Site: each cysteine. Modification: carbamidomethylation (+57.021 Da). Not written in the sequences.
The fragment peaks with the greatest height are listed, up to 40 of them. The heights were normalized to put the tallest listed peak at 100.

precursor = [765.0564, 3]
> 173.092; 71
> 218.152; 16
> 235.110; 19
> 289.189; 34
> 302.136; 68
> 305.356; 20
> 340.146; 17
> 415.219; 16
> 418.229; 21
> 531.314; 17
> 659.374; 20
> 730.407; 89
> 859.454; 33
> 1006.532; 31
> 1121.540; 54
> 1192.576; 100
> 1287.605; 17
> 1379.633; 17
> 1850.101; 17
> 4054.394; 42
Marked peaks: y2 +AK 218.152; y3 +A 289.189; y4 +E 418.229; y5 +L 531.314; y6 +Q 659.374; y7 +A 730.407; y8 +E 859.454; y9 +F 1006.532; y10 +D 1121.540; y11 +A 1192.576; b2 +TA 173.092; b3 +E 302.136; b4 +L 415.219
Ranked matches: {"TAELSTLQASVADFEAQLEAAK": "confident"}
Molecular formula: C99H161N25O37
Intensity explained: 79%
Backbone bonds with an ion: 13 of 21
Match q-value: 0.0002
Measured neutral mass: 2292.147 Da
Residues whose order the peaks leave open: T1-A2, S5-V11, A21-K22

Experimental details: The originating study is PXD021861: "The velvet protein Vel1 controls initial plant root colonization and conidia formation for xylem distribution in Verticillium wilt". The sample was taken from Verticillium dahliae JR2. Recorded for this sample: strain: JR2; material: mycelium; medium: potato dextrose medium; time: 72 h growth; extract: GFP-Trap affinity pull-down. The protein sample was treated with trypsin for digestion. MS used: Q Exactive HF. The software merged each recognised isotope cluster into one peak at charge 1.